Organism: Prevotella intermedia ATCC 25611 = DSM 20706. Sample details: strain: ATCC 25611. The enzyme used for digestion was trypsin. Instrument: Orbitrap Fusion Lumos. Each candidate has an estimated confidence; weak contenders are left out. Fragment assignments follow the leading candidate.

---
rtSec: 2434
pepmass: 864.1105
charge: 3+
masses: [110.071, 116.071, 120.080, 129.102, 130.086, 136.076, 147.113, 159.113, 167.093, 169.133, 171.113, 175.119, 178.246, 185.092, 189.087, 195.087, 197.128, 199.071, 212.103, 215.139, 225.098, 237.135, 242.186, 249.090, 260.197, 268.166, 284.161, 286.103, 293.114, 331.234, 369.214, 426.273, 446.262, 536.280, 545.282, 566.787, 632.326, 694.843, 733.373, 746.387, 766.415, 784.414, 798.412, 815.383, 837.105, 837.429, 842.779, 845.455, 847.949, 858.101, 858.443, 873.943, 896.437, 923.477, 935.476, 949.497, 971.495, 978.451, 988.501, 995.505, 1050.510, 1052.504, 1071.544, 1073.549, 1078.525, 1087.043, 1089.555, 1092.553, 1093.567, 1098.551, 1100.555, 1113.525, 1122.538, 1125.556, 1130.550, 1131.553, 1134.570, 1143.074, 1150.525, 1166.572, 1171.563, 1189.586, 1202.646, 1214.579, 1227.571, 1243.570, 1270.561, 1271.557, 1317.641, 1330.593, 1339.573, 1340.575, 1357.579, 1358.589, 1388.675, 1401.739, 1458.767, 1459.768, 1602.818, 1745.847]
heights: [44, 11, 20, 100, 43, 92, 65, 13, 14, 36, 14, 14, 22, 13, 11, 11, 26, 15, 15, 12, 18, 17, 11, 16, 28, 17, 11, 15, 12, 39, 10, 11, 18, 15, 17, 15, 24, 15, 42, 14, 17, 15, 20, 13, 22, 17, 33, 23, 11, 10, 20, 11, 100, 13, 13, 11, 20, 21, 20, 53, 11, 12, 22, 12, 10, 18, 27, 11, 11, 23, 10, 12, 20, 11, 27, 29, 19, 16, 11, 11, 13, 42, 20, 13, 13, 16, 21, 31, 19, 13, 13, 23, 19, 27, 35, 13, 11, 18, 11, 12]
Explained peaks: 129.10 = y1-H2O; 896.44 = y8; 136.08 = imm(Y); 147.11 = y1; 995.51 = y9; 110.07 = imm(H); 130.09 = y1-NH3; 1189.59 = y11; 733.37 = y7; 331.23 = y3; 1388.68 = y13; 842.78 = p-CH4SO 3+; 260.20 = y2; 1089.56 = b9; 1130.55 = b20 2+; 197.13 = int LT-H2O; 632.33 = y6; 845.46 = b7; 1071.54 = b9-H2O; 798.41 = b14 2+; 971.50 = b8-NH3; 1202.65 = b10; 858.44 = p-NH3 3+; 1317.64 = y12; 1459.77 = b13 13C; 446.26 = y4; 545.28 = b9 2+; 237.14 = int HV; 249.09 = int TM[+15.9949]; 566.79 = y10 2+; 694.84 = y13 2+; 536.28 = b9-H2O 2+; 167.09 = int GH-CO; 746.39 = b6; 1401.74 = b12; 215.14 = int LT; 1602.82 = y15; 242.19 = b2; 426.27 = b4-CH4SO; 1458.77 = b13; 847.95 = b15 2+; 195.09 = int GH; 858.10 = p-H2O 3+
Best hit: KLTM[+15.9949]QQVE[+14.0157]TIAQGHVYTGEDALK
Conf.: 90%
Elemental formula: C112H184N30O38S
Error: -0.5 ppm
Explained intensity: 58%